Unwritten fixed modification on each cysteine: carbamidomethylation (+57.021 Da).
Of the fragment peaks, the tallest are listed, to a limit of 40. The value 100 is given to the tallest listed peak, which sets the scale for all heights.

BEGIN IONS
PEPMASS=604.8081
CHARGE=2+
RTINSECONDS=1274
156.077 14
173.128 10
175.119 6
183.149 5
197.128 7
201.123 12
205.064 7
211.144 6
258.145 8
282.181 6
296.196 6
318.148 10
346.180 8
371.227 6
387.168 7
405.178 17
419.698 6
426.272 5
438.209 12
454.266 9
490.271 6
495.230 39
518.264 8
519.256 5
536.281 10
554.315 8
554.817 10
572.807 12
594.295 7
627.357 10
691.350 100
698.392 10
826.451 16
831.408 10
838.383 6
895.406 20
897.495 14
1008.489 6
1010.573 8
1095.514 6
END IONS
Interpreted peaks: 156.077 (y1 +H), 438.209 (y4 +PNA), 495.230 (y5 +G), 594.295 (y6 +V), 691.350 (y7 +P), 346.180 (y7²⁺), 838.383 (y8 +M(+15.99)), 419.698 (y8²⁺), 895.406 (y9 +G), 1008.489 (y10 +L), 1095.514 (y11 +S), 201.123 (b2 +IS), 371.227 (b4 +LG), 518.264 (b5 +M(+15.99)), 831.408 (y9-CH4SO), 296.196 (b3-H2O), 454.266 (b5-CH4SO), 173.128 (a2), 490.271 (a5), 572.807 (precursor-CH4SO²⁺), 197.128 (PV internal), 205.064 (GM(+15.99) internal), 258.145 (SLG internal), 318.148 (LGM(+15.99) internal), 405.178 (SLGM(+15.99) internal), 536.281 (PVGPNA internal)
Assignment: ISLGM(+15.99)PVGPNAH 99%
Modifications: oxidation on M5
Theoretical neutral mass: 1207.6019 Da
Precursor error: -0.2 ppm
Intensity explained: 76%
Bond coverage: 9 of 11
Organism: Homo sapiens
Order taken from the database: P9-A11

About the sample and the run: Sample: Homo sapiens. The sample: run type: fraction series; strain: Jurkat; material: cell lysate; extract: ubiquitinated peptides (COFRADIC enrichment); method: Q Exactive. Frag. method: HCD.